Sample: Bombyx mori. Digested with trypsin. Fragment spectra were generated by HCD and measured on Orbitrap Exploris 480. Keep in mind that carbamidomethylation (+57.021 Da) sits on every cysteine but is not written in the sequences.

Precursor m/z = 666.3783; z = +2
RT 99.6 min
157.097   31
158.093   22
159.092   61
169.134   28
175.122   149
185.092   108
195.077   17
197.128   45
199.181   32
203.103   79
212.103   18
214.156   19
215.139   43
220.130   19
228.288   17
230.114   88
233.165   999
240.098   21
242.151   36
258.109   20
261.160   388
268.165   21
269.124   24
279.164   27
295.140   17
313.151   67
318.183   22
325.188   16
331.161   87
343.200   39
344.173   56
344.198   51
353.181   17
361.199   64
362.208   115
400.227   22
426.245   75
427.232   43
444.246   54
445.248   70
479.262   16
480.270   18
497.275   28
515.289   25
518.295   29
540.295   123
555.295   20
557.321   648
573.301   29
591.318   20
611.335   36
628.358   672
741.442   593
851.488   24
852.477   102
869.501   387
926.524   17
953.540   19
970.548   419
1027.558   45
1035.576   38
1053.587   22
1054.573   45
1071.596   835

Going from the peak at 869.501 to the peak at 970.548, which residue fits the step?
A residue mass of 101.048, that of threonine (T), matches the observed gap of 101.047.

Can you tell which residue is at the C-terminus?
Arginine, symbol R.

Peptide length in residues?
A total of 11 residues.

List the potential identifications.
  FITTQLAPVWR [0.99]

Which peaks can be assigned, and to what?
y1-17 at 158.093, imm W at 159.092, int. PV-28 at 169.134, y1 at 175.122, int. TT-18 at 185.092, int. PV at 197.128, int. TT at 203.103, int. TQ-18 at 212.103, int. QL-28 at 214.156, int. IT at 215.139, int. TQ at 230.114, a2 at 233.165, int. QL at 242.151, b2 at 261.160, int. APV at 268.165, int. TTQ-18 at 313.151, int. TQL-18 at 325.188, int. TTQ at 331.161, int. TQL at 343.200, y2-17 at 344.173, b3-18 at 344.198, y2 at 361.199, b3 at 362.208, int. ITTQ at 444.246, b4-18 at 445.248, y4-17 at 540.295, y4 at 557.321, b5-18 at 573.301, b5 at 591.318, y5-17 at 611.335, y5 at 628.358, y6 at 741.442, y7-17 at 852.477, y7 at 869.501, b9-18 at 953.540, y8 at 970.548, y9-18 at 1053.587, y9-17 at 1054.573, y9 at 1071.596